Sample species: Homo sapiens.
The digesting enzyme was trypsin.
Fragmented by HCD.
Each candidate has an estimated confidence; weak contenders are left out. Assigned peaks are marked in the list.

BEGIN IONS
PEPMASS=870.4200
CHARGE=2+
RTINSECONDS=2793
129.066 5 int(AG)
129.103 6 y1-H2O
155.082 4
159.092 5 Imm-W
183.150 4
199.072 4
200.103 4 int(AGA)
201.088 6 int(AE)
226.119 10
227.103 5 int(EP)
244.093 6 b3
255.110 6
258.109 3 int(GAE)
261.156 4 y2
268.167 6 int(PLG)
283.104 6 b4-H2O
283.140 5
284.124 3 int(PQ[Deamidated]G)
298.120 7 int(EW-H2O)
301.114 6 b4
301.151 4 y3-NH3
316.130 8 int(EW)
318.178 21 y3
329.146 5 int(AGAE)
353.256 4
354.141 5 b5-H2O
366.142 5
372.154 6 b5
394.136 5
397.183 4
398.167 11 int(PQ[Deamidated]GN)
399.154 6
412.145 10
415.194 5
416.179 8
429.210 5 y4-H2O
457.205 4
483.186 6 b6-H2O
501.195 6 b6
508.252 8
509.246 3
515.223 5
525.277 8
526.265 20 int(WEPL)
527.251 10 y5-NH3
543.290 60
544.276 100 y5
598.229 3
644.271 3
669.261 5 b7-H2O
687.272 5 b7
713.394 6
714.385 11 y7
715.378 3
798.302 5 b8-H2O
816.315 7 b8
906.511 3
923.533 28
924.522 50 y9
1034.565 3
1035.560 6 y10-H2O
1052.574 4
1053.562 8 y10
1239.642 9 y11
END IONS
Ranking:
- GDAGAEWEPLGIPQ[Deamidated]GNK (confidence 85%)
- GDAGAEWEPLGIPQGNK picked at isotope +1 (confidence 10%)
Modifications: deamidation on Q14
Calculated mass: 1738.8162 Da
Precursor mass error: +5.3 ppm
Bonds covered: 10 of 16
Precursor neutral mass: 1738.825 Da